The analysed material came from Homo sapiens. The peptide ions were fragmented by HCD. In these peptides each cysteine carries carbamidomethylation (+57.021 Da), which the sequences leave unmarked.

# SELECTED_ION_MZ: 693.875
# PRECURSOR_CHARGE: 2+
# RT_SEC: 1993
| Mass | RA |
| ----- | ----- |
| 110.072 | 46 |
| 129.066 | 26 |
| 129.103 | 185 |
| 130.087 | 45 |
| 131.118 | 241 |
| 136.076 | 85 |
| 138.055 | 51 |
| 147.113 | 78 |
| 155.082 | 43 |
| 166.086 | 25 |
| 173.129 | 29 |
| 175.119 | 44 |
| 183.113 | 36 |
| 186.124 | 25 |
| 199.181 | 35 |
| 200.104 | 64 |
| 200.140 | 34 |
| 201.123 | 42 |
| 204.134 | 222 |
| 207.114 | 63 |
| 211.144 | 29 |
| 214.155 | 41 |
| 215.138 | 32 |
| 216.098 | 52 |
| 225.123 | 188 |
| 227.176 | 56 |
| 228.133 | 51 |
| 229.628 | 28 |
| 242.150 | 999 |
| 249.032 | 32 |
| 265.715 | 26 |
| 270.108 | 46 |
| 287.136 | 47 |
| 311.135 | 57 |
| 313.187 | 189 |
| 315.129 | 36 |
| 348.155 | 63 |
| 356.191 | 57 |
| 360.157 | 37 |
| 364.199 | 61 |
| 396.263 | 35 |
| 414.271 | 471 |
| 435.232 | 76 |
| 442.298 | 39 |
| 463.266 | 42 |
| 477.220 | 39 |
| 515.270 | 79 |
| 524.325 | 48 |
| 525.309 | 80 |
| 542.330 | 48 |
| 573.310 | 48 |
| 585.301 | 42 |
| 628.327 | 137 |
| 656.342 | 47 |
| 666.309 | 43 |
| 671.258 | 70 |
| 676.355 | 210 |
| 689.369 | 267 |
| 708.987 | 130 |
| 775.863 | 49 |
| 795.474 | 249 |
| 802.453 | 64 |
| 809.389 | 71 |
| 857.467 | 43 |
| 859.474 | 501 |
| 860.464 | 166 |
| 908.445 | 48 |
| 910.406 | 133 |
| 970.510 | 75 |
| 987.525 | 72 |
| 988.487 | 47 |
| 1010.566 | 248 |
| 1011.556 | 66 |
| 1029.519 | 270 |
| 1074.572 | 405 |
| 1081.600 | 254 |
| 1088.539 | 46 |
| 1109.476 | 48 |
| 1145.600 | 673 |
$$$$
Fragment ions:
  147.113 y1
  204.134 y2
  414.271 y4
  542.330 y5
  689.369 y6
  802.453 y7
  859.474 y8
  987.525 y9
  1074.572 y10
  1145.600 y11
  573.310 y11++
  242.150 b2
  313.187 b3
  585.301 b6
  129.103 y1-H2O
  130.087 y1-NH3
  186.124 y2-H2O
  396.263 y4-H2O
  525.309 y5-NH3
  795.474 y8-CH4SO
  970.510 y9-NH3
  1010.566 y10-CH4SO
  1081.600 y11-CH4SO
  628.327 y12-H2O++
  225.123 b2-NH3
  214.155 a2
  200.104 internal QA
  211.144 internal PL
  216.098 internal SQ
  287.136 internal QAS
Proposed peptides: {"IQASQGIM[Oxidation]QPLGK": "99%"}
Modifications: oxidation on M8
Calculated mass: 1385.7337 Da
Bond coverage: 10 of 12
Protein: Polyphosphoinositide phosphatase (FIG4, Q92562)
Residues: 880-892
Observed mass: 1385.735 Da
Order taken from the database: I1-Q2, P10-L11